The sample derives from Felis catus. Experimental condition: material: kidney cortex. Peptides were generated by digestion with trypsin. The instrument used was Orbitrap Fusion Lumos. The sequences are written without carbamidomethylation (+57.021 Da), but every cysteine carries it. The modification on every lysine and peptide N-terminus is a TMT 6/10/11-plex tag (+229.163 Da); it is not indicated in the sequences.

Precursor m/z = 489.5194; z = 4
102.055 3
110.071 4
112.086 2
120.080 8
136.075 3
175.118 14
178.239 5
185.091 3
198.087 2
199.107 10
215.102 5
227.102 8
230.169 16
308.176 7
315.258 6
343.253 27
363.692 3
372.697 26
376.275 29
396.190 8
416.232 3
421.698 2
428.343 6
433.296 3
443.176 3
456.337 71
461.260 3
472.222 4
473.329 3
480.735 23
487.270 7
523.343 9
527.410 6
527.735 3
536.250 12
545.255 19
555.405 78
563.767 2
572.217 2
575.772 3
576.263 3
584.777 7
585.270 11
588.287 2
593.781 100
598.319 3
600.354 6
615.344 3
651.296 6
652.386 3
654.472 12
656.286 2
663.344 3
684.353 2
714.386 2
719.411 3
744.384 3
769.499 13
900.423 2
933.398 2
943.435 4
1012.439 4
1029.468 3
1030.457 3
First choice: LLVVDPETDEHFRR (0.99)
Modified residues: only the fixed ones
Theoretical neutral mass: 1954.0475 Da
Precursor neutral mass: 1954.048 Da
Labelled peaks: {"y1 +R": 175.118, "y4 +HFR": 615.344, "y4++": 308.176, "y5 +E": 744.384, "y5++": 372.697, "y7++ +TD": 480.735, "y8++ +E": 545.255, "y9++ +P": 593.781, "y9+++": 396.190, "y10++ +D": 651.296, "b1 +L": 343.253, "b2 +L": 456.337, "b3 +V": 555.405, "b4 +V": 654.472, "b5 +D": 769.499, "y3-NH3": 461.260, "y4-NH3": 598.319, "y5-H2O++": 363.692, "y6-NH3++": 421.698, "y7-NH3": 943.435, "y7-NH3++": 472.222, "y8-H2O++": 536.250, "y9-H2O++": 584.777, "y9-NH3++": 585.270, "a1": 315.258, "a2": 428.343, "a3": 527.410, "int. PE-CO": 199.107, "int. VD": 215.102, "int. PE": 227.102, "int. DPET": 443.176, "int. PETDE": 572.217, "Imm-E": 102.055, "Imm-H": 110.071, "Imm-R-NH3": 112.086, "Imm-F": 120.080, "cleaved tag": 230.169}